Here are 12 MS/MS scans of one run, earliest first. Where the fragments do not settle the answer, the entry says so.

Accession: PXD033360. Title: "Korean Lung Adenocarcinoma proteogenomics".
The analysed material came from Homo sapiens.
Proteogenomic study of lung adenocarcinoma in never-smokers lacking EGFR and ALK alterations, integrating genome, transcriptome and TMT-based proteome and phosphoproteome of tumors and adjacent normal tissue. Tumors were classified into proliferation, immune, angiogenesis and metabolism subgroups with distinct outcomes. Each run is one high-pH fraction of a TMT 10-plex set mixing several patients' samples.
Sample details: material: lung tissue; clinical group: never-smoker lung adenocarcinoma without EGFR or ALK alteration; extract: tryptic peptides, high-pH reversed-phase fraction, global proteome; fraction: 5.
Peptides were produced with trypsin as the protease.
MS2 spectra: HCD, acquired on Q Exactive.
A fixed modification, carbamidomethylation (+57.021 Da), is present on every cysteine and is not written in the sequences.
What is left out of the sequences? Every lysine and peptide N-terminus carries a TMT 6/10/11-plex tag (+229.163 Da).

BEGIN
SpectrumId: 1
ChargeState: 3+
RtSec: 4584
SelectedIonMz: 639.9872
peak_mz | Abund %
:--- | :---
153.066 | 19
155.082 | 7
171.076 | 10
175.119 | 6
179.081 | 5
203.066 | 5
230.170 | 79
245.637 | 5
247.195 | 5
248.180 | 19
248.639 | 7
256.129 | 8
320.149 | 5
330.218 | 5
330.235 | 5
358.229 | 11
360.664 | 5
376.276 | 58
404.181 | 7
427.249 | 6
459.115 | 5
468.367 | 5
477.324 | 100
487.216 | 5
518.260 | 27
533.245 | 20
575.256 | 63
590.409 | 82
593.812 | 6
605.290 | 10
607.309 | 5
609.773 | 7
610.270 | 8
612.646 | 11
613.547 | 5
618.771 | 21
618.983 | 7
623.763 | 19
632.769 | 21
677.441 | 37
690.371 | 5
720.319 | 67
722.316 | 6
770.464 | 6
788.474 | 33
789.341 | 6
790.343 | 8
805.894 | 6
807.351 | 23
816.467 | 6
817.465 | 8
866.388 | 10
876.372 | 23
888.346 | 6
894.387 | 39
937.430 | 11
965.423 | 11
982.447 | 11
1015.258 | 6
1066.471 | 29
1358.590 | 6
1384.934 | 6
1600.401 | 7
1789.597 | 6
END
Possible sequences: {"QCSDSSAM[Oxidation]ESLTK": 0.90}
Precursor mass error: +9.0 ppm; Cleavages seen: 11 of 12; Residues the ladder does not order: M8-E9
Ion assignments:
477.324,y2
590.409,y3
230.170,whole tag
720.319,b4
376.276,y1
894.387,b6
677.441,y4
788.474,y5-H2O
518.260,b2
807.351,b5
876.372,b6-H2O
358.229,b1
965.423,b7
937.430,a7
866.388,a6
605.290,b3
789.341,b5-H2O
330.218,y4-H2O++
330.235,a1
203.066,internal-SD

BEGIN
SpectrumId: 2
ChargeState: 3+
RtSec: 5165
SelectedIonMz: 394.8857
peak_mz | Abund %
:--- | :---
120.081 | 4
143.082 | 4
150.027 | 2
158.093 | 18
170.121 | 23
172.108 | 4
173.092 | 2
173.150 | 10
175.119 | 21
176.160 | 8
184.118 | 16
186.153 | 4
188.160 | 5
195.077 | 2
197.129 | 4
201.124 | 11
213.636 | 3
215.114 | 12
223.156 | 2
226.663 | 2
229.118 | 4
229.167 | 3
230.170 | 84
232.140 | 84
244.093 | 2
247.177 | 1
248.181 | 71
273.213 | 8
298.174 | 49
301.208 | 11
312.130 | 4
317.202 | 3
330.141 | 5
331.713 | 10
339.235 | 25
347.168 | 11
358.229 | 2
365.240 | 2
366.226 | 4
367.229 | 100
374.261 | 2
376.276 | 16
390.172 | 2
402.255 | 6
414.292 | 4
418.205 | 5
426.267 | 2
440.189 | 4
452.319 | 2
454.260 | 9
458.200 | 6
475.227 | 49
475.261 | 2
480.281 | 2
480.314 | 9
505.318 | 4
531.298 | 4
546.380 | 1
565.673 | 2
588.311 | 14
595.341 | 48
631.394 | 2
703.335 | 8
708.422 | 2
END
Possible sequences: {"HIDIGADGR": 0.99}
Precursor mass error: -0.3 ppm; Cleavages seen: 8 of 8; Specificity: one end was not made by the enzyme; Residues the ladder does not order: none
Ion assignments:
367.229,b1
230.170,whole tag
232.140,y2
298.174,b3++
475.227,y5
595.341,b3
339.235,a1
175.119,y1
158.093,y1-NH3
184.118,b1++
588.311,y6
215.114,y2-NH3
201.124,internal-ID-CO
347.168,y3
480.314,b2
703.335,y7
458.200,y5-NH3
330.141,y3-NH3
418.205,y4
229.118,internal-ID
452.319,a2
244.093,internal-GAD
708.422,b4

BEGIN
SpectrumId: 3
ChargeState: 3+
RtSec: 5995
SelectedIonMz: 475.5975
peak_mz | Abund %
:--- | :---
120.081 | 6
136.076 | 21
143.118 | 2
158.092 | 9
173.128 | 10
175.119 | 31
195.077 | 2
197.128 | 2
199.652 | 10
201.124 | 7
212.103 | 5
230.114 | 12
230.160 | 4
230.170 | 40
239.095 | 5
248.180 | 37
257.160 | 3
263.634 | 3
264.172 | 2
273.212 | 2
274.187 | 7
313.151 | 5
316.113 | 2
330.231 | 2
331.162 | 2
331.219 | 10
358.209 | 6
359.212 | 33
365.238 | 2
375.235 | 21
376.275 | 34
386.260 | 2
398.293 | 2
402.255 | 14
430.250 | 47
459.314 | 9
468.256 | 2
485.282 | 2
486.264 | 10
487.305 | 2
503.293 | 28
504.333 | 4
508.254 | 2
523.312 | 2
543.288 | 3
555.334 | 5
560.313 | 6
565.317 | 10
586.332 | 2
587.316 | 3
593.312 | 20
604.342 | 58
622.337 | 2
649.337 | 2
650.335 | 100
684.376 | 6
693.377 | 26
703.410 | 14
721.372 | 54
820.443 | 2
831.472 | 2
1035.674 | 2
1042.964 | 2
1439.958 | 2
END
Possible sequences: {"EAYGAVTQTVR isolated at M+1": 0.99}
Cleavages seen: 10 of 10; Residues the ladder does not order: none
Ion assignments:
650.335,b4
604.342,y5
721.372,b5
430.250,b2
230.170,whole tag
359.212,b1
175.119,y1
503.293,y4
693.377,a5
136.076,Imm-Y
375.235,y3
593.312,b3
402.255,a2
703.410,y6
230.114,internal-TQ
173.128,internal-VT-CO
331.219,a1
486.264,y4-NH3
565.317,a3
158.092,y1-NH3
274.187,y2
201.124,internal-VT
358.209,y3-NH3
212.103,internal-TQ-H2O
313.151,internal-TQT-H2O
257.160,y2-NH3
587.316,y5-NH3
820.443,b6
485.282,y4-H2O
831.472,y8
586.332,y5-H2O
622.337,a4
331.162,internal-TQT

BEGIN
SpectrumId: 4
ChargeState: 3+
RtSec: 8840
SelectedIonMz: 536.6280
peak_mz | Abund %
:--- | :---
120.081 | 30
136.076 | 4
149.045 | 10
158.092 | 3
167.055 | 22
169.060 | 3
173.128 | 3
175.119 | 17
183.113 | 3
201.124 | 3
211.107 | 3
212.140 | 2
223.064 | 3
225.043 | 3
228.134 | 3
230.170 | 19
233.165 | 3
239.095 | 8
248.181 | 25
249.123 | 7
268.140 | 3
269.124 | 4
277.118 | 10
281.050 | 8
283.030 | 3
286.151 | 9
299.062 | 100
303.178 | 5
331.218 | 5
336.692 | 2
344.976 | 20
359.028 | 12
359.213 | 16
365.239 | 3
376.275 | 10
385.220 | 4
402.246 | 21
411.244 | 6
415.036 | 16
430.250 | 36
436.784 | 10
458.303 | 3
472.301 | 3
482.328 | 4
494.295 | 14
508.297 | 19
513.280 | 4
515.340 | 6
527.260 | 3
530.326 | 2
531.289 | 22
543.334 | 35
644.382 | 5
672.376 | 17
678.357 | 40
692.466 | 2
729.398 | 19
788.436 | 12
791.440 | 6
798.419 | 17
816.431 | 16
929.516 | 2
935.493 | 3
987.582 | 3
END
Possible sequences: {"EALEGSLFEVQR isolated at M+1": 0.99}
Cleavages seen: 11 of 11; Residues the ladder does not order: none
Ion assignments:
678.357,y5
430.250,b2
543.334,b3
120.081,Imm-F
531.289,y4
402.246,y3
230.170,whole tag
729.398,b5
175.119,y1
798.419,b6-H2O
672.376,b4
359.213,b1
816.431,b6
788.436,a6
277.118,internal-FE
286.151,y2-NH3
249.123,internal-FE-CO
515.340,a3
791.440,y6
331.218,a1
644.382,a4
303.178,y2
385.220,y3-NH3
513.280,y4-H2O
228.134,internal-VQ
158.092,y1-NH3
201.124,internal-SL
183.113,internal-SL-H2O
935.493,y8
173.128,internal-SL-CO
929.516,b7

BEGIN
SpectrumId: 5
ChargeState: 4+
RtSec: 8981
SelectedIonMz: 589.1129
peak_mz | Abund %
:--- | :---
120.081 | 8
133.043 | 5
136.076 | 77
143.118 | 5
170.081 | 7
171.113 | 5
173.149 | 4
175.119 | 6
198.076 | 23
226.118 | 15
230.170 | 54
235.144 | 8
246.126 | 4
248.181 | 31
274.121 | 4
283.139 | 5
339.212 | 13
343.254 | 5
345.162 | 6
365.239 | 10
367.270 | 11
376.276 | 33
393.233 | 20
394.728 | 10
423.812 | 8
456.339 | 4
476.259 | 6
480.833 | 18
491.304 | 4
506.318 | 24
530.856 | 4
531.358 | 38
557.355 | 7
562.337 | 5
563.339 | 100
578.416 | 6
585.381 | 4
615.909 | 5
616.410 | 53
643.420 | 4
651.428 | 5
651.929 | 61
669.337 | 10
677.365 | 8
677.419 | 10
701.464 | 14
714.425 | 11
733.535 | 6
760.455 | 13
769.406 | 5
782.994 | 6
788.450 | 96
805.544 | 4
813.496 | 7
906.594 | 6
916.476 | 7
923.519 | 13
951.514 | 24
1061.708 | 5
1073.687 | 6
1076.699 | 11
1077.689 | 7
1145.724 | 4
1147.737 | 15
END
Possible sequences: {"YLGPQYVAGITNLKK isolated at M+1": 0.99}
Cleavages seen: 12 of 14; Residues the ladder does not order: P4-Q5, G9-I10
Ion assignments:
563.339,b3
788.450,b5
136.076,Imm-Y
651.929,y8++
230.170,whole tag
616.410,y7++
531.358,y5++
376.276,y1
506.318,b2
951.514,b6
393.233,b1
480.833,y4++
226.118,internal-PQ
701.464,y9++
760.455,a5
923.519,a6
367.270,y2++
365.239,a1
423.812,y3++
733.535,y2
782.994,y10++
143.118,internal-LG-CO
1061.708,y5
171.113,internal-LG
283.139,internal-GPQ
643.420,y8-NH3++

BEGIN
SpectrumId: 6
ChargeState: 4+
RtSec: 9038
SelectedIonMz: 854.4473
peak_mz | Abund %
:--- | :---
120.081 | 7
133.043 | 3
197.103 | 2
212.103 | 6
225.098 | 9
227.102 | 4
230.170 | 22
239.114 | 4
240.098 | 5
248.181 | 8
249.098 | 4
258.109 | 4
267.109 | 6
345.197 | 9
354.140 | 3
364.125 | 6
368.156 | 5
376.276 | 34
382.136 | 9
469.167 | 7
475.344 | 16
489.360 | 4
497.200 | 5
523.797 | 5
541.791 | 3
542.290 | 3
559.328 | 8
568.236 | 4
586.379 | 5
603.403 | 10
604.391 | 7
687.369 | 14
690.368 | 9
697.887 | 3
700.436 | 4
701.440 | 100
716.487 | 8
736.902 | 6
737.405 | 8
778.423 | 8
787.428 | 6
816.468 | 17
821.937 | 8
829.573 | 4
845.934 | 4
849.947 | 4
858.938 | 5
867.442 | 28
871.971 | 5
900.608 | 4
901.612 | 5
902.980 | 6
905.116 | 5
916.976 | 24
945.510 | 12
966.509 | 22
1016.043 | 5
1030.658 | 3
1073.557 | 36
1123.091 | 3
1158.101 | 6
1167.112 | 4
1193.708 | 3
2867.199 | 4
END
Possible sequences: {"DTLMISRTPEVTCVVVDVSHEDPEVK isolated at M+1": 0.99}
Cleavages seen: 20 of 25; Residues the ladder does not order: T2-L3, I5-R7, T8-E10
Ion assignments:
701.440,y4
1073.557,b17++
376.276,y1
867.442,b13++
916.976,b14++
230.170,whole tag
966.509,b15++
816.468,y5
475.344,y2
687.369,b10++
945.510,y6
690.368,b4
345.197,b1
382.136,internal-HED
225.098,internal-SH
559.328,b3
737.405,b11++ 13C
778.423,b12-H2O++
469.167,internal-SHED
604.391,y3
736.902,b11++
1158.101,b19-NH3++
787.428,b12++
364.125,internal-HED-H2O
267.109,internal-HE
905.116,b22+++
586.379,y3-H2O
1016.043,b16++
523.797,b7++
227.102,internal-PE
849.947,precursor-NH3++++
249.098,internal-HE-H2O
239.114,internal-HE-CO
133.043,Imm-C(cam)
1123.091,b18++
354.140,internal-SHE
542.290,y7++ 13C
541.791,y7++
197.103,internal-SH-CO

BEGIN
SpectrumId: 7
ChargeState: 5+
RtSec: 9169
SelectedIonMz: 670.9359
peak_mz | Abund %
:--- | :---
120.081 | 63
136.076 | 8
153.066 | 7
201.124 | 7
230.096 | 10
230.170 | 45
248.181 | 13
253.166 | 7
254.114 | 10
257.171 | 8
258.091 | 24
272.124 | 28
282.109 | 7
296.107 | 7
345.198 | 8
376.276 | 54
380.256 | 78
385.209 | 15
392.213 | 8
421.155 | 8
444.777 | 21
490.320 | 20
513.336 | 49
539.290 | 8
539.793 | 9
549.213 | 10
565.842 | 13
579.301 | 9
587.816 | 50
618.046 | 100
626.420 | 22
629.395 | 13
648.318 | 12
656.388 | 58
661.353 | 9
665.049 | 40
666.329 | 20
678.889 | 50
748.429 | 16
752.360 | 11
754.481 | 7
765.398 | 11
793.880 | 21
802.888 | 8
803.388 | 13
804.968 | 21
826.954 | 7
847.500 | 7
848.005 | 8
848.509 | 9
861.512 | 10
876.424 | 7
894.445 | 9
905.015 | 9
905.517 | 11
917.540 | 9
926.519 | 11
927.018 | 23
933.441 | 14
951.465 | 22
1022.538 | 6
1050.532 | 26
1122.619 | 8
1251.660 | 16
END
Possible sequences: {"DFSSVEGVSMEP[Oxidation]GTFNVFPCYQLHK isolated at M+1": 0.65, "DFSSVEGVSM[Oxidation]EPGTFNVFPCYQLHK isolated at M+1": 0.25}
The fragments leave the site open.
Ion assignments for the leading candidate:
120.081,Imm-F
376.276,y1
587.816,y7++
513.336,y2
230.170,whole tag
272.124,internal-P[Oxidation]GT
1050.532,b8
626.420,y3
951.465,b7
666.329,b4
385.209,internal-VEGV
648.318,b4-H2O
765.398,b5
254.114,internal-P[Oxidation]GT-H2O
549.213,internal-PCYQ
894.445,b6
917.540,y5
539.793,y6++ 13C
661.353,y8++
579.301,b3
539.290,y6++
257.171,y2++
136.076,Imm-Y
345.198,b1
421.155,internal-PCY
392.213,y7+++
876.424,b6-H2O
754.481,y4
1022.538,a8

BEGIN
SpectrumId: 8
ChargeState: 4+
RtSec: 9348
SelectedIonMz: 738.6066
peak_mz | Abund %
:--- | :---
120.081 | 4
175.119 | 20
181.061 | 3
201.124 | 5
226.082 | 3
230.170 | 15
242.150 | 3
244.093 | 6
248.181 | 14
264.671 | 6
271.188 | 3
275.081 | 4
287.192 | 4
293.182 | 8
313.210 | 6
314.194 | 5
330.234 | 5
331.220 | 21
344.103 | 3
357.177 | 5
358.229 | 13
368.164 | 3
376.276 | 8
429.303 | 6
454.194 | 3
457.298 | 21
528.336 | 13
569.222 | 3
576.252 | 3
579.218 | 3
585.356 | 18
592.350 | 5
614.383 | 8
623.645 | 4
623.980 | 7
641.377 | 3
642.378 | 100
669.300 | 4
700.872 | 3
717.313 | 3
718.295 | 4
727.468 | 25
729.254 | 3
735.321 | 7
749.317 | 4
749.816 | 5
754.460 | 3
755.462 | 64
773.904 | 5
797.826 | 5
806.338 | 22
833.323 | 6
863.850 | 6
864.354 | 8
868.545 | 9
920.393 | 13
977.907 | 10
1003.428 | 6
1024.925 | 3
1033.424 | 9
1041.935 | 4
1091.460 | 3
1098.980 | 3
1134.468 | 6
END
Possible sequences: {"GAVAGGLIQDLDNCSVMAVDCEDRR isolated at M+1": 0.99}
Cleavages seen: 18 of 24; Residues the ladder does not order: S15-V16, M17-D20, C21-D23
Ion assignments:
642.378,b6
755.462,b7
727.468,a7
806.338,y13++
457.298,b3
331.220,y2
175.119,y1
585.356,b5
230.170,whole tag
528.336,b4
358.229,b2
920.393,y15++
977.907,y16++
1033.424,y17-NH3++
868.545,b8
864.354,y14++ 13C
614.383,a6
735.321,y5
1134.468,y9-NH3
863.850,y14++
429.303,a3
833.323,y6-NH3
1003.428,y8-NH3
313.210,y2-H2O
244.093,internal-QD
330.234,a2
797.826,y13-NH3++
749.816,y12++ 13C
314.194,y2-NH3
357.177,internal-IQD
718.295,y5-NH3
1041.935,y17++
749.317,y12++
287.192,b1
669.300,y11++
275.081,internal-NC
368.164,y5++
576.252,y9++
717.313,y5-H2O
242.150,internal-IQ

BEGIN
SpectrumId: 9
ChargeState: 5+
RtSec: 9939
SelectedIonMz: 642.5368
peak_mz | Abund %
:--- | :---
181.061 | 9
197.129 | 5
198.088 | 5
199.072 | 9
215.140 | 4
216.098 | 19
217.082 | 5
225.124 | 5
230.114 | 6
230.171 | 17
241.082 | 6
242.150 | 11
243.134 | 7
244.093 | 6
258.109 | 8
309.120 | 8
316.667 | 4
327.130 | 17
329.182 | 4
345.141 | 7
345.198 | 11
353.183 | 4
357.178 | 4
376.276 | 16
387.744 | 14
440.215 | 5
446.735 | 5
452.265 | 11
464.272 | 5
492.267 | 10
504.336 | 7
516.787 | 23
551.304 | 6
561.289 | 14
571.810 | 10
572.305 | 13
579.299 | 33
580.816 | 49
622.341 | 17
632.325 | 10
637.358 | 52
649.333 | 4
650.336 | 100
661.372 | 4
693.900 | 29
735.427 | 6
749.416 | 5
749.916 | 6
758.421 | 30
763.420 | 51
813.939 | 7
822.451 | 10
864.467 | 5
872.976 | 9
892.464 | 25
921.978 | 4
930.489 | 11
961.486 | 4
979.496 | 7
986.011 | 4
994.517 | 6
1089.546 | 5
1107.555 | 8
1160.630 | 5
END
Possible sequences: {"DFSALESQLQDTQELLQEENRQK isolated at M+1": 0.99}
Cleavages seen: 21 of 22; Residues the ladder does not order: N20-R21
Ion assignments:
650.336,b4
637.358,y8++
763.420,b5
580.816,y7++
579.299,b3
758.421,y10++
693.900,y9++
892.464,b6
516.787,y6++
216.098,internal-SQ
622.341,a4
327.130,internal-ESQ-H2O
230.171,whole tag
376.276,y1
387.744,y4++
561.289,b3-H2O
572.305,y7-NH3++
345.198,b1
930.489,y13++
452.265,y5++
242.150,internal-QL
822.451,y11++
571.810,y7-H2O++
632.325,b4-H2O
492.267,b2
872.976,y12++
199.072,internal-ES-H2O
258.109,internal-QE
1107.555,b8
504.336,y2
243.134,internal-LE
813.939,y11-NH3++
345.141,internal-ESQ
979.496,b7
735.427,a5
994.517,y14++
244.093,internal-QD
230.114,internal-TQ
551.304,a3
749.916,y10-H2O++ 13C
1089.546,b8-H2O
464.272,a2
864.467,y12-NH3++
749.416,y10-H2O++
1160.630,y7
217.082,internal-ES
198.088,internal-SQ-H2O
225.124,internal-LE-H2O
357.178,internal-LQD
986.011,y14-NH3++
961.486,b7-H2O
921.978,y13-NH3++
215.140,internal-LE-CO
329.182,internal-SQL

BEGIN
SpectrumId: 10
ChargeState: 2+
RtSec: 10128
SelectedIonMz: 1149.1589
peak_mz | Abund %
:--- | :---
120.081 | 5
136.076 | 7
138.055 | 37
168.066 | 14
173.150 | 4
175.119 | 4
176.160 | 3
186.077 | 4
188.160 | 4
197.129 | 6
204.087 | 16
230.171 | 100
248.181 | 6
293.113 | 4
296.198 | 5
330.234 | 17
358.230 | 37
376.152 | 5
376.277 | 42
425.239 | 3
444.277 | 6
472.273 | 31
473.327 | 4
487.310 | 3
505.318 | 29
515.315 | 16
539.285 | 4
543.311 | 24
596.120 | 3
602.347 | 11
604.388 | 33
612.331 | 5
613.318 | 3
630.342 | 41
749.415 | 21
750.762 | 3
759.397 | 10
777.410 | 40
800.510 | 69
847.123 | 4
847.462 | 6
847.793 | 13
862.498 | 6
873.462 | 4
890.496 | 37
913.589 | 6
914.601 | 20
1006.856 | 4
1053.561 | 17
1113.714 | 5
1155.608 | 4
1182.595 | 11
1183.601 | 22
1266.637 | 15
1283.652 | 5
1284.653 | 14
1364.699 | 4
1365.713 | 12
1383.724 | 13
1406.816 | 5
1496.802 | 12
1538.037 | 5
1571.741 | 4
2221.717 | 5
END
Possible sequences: {"QNASFLYETVLPVVEK isolated at M+2": 0.99}
Cleavages seen: 14 of 15; Residues the ladder does not order: P12-V13
Ion assignments:
230.171,whole tag
800.510,y5
376.277,y1
630.342,b4
777.410,b5
890.496,b6
358.230,b1
604.388,y3
472.273,b2
505.318,y2
543.311,b3
1183.601,b8 13C
749.415,a5
1053.561,b7
330.234,a1
515.315,a3
1284.653,b9 13C
1365.713,b10-H2O 13C
1182.595,b8
602.347,a4
759.397,b5-H2O
136.076,Imm-Y
913.589,y6
444.277,a2
197.129,internal-PV
862.498,a6
296.198,internal-PVV
612.331,b4-H2O
1283.652,b9
120.081,Imm-F
1113.714,y8
1364.699,b10-H2O
293.113,internal-YE
873.462,b6-NH3
487.310,y2-H2O
425.239,internal-PVVE
613.318,b4-NH3

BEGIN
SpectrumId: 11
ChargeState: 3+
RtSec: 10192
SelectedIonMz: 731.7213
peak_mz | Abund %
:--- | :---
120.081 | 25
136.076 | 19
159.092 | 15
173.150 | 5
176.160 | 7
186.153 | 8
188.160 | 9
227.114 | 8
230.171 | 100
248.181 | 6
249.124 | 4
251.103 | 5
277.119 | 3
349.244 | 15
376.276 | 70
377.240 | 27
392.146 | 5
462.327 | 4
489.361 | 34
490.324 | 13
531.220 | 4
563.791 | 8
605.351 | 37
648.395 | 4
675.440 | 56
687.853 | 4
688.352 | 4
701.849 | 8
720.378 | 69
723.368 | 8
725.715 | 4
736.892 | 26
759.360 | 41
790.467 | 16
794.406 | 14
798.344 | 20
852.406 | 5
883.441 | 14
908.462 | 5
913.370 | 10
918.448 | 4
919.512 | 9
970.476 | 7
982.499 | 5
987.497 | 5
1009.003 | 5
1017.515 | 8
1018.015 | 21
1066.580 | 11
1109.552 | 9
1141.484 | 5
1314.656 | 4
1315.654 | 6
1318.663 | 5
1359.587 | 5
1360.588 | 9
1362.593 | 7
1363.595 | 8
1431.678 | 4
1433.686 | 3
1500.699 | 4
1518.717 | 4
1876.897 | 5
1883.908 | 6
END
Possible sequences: {"FLDDYSRFEDWLK isolated at M+1": 0.99}
Cleavages seen: 12 of 12; Residues the ladder does not order: none
Ion assignments:
230.171,whole tag
376.276,y1
720.378,b4
675.440,y3
759.360,b10++
605.351,b3
489.361,y2
377.240,b1
736.892,y9++
120.081,Imm-F
136.076,Imm-Y
790.467,y4
349.244,a1
159.092,Imm-W
794.406,y10++
883.441,b5
490.324,b2
1066.580,y6
919.512,y5
1109.552,b7-NH3
563.791,b7++
701.849,b9++
970.476,b6
251.103,internal-YS
908.462,y12++
392.146,internal-FED
852.406,b11++
462.327,a2
725.715,precursor-NH3+++
1500.699,b10-NH3
249.124,internal-FE-CO
277.119,internal-FE

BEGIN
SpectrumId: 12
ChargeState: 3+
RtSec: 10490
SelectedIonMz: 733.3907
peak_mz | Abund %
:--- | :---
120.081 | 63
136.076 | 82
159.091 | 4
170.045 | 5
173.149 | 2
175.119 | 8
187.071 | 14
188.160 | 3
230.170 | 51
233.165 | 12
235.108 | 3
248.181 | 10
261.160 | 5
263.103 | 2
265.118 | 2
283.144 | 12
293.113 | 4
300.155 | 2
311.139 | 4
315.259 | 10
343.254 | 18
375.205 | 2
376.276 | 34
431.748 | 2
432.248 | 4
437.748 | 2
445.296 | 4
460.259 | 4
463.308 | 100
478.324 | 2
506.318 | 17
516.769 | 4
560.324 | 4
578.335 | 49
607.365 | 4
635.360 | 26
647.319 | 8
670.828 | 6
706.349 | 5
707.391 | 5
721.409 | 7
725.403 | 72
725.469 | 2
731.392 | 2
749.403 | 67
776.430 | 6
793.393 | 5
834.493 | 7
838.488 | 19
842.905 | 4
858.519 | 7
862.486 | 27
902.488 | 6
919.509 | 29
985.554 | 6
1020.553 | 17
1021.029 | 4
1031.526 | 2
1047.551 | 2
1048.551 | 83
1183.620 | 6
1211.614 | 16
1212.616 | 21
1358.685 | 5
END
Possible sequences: {"LYENLGEYFIFDSK isolated at M+2": 0.90}
Cleavages seen: 13 of 13; Residues the ladder does not order: none
Ion assignments:
463.308,y2
1048.551,b7
136.076,Imm-Y
725.403,y4
749.403,b4
120.081,Imm-F
230.170,whole tag
578.335,y3
376.276,y1
919.509,b6
862.486,b5
635.360,b3
1212.616,b8 13C
838.488,y5
343.254,b1
1020.553,a7
506.318,b2
1211.614,b8
187.071,internal-GE
233.165,internal-FI-CO
283.144,internal-YF-CO
315.259,a1
721.409,a4
834.493,a5
985.554,y6
1183.620,a8
902.488,b6-NH3
707.391,y4-H2O
1358.685,b9
261.160,internal-FI
560.324,y3-H2O
311.139,internal-YF
607.365,a3
293.113,internal-YE
445.296,y2-H2O
235.108,internal-FD-CO
300.155,internal-LGE
1031.526,b7-NH3
265.118,internal-YE-CO
731.392,b4-H2O
263.103,internal-FD
478.324,a2